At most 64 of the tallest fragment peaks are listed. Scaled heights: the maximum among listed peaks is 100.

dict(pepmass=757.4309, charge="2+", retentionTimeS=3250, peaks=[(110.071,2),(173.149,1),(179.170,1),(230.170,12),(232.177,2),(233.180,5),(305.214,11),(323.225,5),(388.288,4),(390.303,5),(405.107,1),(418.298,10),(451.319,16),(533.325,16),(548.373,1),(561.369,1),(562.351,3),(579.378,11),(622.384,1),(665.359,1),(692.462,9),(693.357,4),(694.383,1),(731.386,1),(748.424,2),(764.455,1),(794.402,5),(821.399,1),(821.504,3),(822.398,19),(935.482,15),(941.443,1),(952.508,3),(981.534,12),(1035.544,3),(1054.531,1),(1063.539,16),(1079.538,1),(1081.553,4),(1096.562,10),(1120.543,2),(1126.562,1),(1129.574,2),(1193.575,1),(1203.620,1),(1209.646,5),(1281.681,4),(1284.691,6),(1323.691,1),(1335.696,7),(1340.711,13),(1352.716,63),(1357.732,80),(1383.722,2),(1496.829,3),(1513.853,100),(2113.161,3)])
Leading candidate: (tmtpro)-LDC(cam)ELQK(tmtpro)
Posterior probability: 65%
Not ruled out: (tmtpro)-IDC(cam)ELQK(tmtpro) (35%)
Measured neutral mass: 1512.847 Da
Peaks accounted for (best match): 1513.853 -> prec, 822.398 -> b4, 451.319 -> y1, 1063.539 -> b6, 533.325 -> b2, 935.482 -> b5, 981.534 -> y5, 579.378 -> y2, 305.214 -> cleaved tag, 418.298 -> b1, 1096.562 -> y6, 692.462 -> y3, 794.402 -> a4, 390.303 -> a1, 693.357 -> b3, 562.351 -> y2-NH3, 821.504 -> y4, 1035.544 -> a6, 748.424 -> prec-H2O++, 665.359 -> a3, 1079.538 -> y6-NH3, 405.107 -> DC(cam)E internal, 561.369 -> y2-H2O

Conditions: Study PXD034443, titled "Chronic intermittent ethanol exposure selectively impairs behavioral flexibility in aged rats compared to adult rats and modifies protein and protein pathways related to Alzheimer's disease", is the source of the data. The biological material was derived from Rattus norvegicus. The sample: material: hippocampus; time: young adult (8 weeks old at start); tmt mix: ethanol gavage and water gavage rats; fraction: 24. Proteolysis: trypsin. Source instrument: Q Exactive HF.